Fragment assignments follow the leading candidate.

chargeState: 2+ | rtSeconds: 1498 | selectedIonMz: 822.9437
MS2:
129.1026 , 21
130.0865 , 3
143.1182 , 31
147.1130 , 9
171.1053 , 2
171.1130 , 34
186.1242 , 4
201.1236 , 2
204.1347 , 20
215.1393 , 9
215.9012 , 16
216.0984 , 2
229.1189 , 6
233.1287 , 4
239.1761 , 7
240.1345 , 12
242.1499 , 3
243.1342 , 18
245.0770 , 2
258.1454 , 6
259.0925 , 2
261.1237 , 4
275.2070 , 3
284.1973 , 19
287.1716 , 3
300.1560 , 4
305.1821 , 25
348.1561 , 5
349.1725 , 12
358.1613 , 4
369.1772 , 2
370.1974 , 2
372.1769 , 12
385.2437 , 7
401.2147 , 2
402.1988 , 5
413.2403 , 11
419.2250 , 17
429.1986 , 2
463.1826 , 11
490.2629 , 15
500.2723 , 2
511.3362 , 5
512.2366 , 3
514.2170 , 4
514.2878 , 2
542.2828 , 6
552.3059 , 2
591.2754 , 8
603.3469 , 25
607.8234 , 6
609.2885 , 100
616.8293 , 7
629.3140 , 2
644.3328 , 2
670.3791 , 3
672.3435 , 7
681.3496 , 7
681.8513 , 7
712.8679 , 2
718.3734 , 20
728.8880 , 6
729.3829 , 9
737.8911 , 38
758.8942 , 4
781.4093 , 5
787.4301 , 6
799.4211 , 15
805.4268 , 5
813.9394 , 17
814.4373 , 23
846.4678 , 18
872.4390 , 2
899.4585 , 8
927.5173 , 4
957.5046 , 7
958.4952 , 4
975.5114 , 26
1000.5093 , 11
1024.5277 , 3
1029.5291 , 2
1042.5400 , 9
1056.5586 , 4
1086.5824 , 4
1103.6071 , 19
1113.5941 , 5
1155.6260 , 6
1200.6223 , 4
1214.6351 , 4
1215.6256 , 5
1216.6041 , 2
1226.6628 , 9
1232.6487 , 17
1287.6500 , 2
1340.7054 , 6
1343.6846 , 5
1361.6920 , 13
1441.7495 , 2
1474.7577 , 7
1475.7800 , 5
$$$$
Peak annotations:
129.1026: y1-H2O
130.0865: y1-NH3
143.1182: a2
147.1130: y1
171.1130: b2
186.1242: y2-H2O
201.1236: int. DL-CO
204.1347: y2
215.1393: int. LE-CO
216.0984: int. NT
229.1189: int. DL
240.1345: int. EK-H2O
243.1342: int. LE
258.1454: int. EK
259.0925: int. EE
284.1973: b3
287.1716: y3-H2O
300.1560: int. DLA
305.1821: y3
372.1769: int. LEE
385.2437: a4
401.2147: y4-H2O
402.1988: y4-NH3
413.2403: b4
419.2250: y4
490.2629: y5
500.2723: int. LEEK
514.2878: a5
542.2828: b5
552.3059: y10(2+)
603.3469: y6
607.8234: y11-H2O(2+)
616.8293: y11(2+)
670.3791: b6
672.3435: y12-H2O(2+)
681.3496: y12(2+)
681.8513: y12(2+) isotope
712.8679: b13-NH3(2+)
718.3734: y7
728.8880: y13-H2O(2+)
729.3829: y13-NH3(2+)
737.8911: y13(2+)
781.4093: b7-H2O
787.4301: y14(2+)
799.4211: b7
813.9394: p-H2O(2+)
814.4373: p-NH3(2+)
846.4678: y8
927.5173: b8
957.5046: y9-H2O
975.5114: y9
1024.5277: b9-H2O
1042.5400: b9
1086.5824: y10-NH3
1103.6071: y10
1155.6260: b10
1214.6351: y11-H2O
1215.6256: y11-NH3
1226.6628: b11
1232.6487: y11
1340.7054: b12
1343.6846: y12-H2O
1361.6920: y12
1441.7495: b13
Potential peptides:
* AVLEEKEKDLANTGK	99%
Formula: C70H121N19O26
Theoretical neutral mass: 1643.8730 Da
Error: -0.1 ppm
Explained intensity: 72%
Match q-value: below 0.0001
From protein: Kinectin (KTN1, Q86UP2)
Location: 881-895
Protein's organism: Homo sapiens
Neutral mass: 1643.873 Da

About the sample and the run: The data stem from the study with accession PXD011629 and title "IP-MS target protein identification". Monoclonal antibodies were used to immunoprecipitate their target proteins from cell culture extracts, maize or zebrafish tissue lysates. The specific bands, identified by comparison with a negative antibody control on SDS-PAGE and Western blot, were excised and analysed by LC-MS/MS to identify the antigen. Sample conditions: material: SDS-PAGE gel band of immunoprecipitate; treatment: immunoprecipitation with monoclonal antibody; extract: antibody pull-down, in-gel digest. The protease here was trypsin. Peptides were fragmented with HCD.